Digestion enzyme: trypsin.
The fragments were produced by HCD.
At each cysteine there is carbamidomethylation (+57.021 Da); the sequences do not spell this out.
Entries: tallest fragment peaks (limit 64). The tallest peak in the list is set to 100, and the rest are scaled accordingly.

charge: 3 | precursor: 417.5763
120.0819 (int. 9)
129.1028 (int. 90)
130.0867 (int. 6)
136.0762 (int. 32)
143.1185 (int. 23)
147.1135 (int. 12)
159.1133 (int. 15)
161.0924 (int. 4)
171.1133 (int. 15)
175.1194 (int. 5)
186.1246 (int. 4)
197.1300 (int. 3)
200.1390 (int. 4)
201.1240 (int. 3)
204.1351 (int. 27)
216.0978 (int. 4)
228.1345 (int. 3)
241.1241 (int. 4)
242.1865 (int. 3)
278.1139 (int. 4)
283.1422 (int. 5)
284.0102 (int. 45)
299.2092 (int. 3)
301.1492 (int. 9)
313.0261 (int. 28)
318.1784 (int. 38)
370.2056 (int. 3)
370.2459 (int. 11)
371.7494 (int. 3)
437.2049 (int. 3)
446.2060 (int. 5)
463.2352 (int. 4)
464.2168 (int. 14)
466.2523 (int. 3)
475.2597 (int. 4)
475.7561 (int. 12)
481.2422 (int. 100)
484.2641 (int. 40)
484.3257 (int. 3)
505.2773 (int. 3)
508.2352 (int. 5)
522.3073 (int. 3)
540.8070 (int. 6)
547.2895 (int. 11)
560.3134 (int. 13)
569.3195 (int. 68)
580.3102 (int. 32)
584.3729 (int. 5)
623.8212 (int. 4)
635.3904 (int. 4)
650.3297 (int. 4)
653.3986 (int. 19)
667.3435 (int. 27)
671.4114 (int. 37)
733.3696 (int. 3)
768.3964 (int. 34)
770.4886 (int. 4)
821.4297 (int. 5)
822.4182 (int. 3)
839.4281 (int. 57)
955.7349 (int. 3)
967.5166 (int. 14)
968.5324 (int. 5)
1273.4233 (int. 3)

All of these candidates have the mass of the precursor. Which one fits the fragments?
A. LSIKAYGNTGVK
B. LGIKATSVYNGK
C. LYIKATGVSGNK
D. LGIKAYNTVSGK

Option B: LGIKATSVYNGK.

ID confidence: 99%
Fragment assignments: 147.1135 (y1); 204.1351 (y2); 318.1784 (y3); 481.2422 (y4); 241.1241 (y4^2+); 580.3102 (y5); 667.3435 (y6); 768.3964 (y7); 839.4281 (y8); 967.5166 (y9); 484.2641 (y9^2+); 540.8070 (y10^2+); 569.3195 (y11^2+); 171.1133 (b2); 584.3729 (b6); 671.4114 (b7); 129.1028 (y1-H2O); 130.0867 (y1-NH3); 186.1246 (y2-H2O); 301.1492 (y3-NH3); 463.2352 (y4-H2O); 464.2168 (y4-NH3); 475.2597 (y9-H2O^2+); 475.7561 (y9-NH3^2+); 560.3134 (y11-H2O^2+); 653.3986 (b7-H2O); 143.1185 (a2); 200.1390 (internal KA); 242.1865 (internal IK); 278.1139 (internal YN); 299.2092 (internal GIK); 370.2459 (internal GIKA); 136.0762 (immonium Y)